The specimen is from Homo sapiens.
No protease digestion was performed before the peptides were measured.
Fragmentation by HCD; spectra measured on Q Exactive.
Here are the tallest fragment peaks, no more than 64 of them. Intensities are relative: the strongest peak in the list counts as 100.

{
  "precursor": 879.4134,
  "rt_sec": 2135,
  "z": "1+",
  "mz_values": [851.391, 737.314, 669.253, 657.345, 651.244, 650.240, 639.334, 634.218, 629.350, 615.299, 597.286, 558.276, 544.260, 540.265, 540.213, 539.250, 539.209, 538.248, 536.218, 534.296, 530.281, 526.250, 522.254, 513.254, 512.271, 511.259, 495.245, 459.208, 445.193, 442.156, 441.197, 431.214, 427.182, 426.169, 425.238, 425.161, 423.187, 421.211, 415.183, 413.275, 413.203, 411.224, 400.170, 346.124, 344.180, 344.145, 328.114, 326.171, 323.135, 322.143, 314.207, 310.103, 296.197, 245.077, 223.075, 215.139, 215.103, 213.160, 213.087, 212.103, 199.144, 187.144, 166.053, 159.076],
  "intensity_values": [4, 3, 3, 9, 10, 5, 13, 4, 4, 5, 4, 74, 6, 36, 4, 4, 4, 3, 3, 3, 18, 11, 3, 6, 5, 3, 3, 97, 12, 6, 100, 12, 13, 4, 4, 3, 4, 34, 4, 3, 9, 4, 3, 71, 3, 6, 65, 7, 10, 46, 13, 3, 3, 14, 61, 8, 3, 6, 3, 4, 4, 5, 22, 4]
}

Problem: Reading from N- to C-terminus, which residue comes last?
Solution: The residue is methionine (M).

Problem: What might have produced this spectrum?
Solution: DETIVVGM(+15.99) - very high

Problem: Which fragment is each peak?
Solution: [(166.053, "y1 +M(+15.99)"), (223.075, "y2 +G"), (322.143, "y3 +V"), (421.211, "y4 +V"), (534.296, "y5 +I"), (245.077, "b2 +DE"), (346.124, "b3 +T"), (459.208, "b4 +I"), (558.276, "b5 +V"), (657.345, "b6 +V"), (159.076, "y2-CH4SO"), (441.197, "b4-H2O"), (540.265, "b5-H2O"), (639.334, "b6-H2O"), (431.214, "a4"), (530.281, "a5"), (629.350, "a6"), (187.144, "int. TI-CO"), (199.144, "int. VV"), (213.160, "int. IV"), (215.139, "int. TI"), (296.197, "int. TIV-H2O"), (314.207, "int. TIV"), (326.171, "int. ETI-H2O"), (344.180, "int. ETI"), (413.275, "int. TIVV")]

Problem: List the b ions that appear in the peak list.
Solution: b2, b3, b4, b5 and b6.

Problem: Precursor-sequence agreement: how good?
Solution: m/z (calc) = 879.4128; error = +0.7 ppm.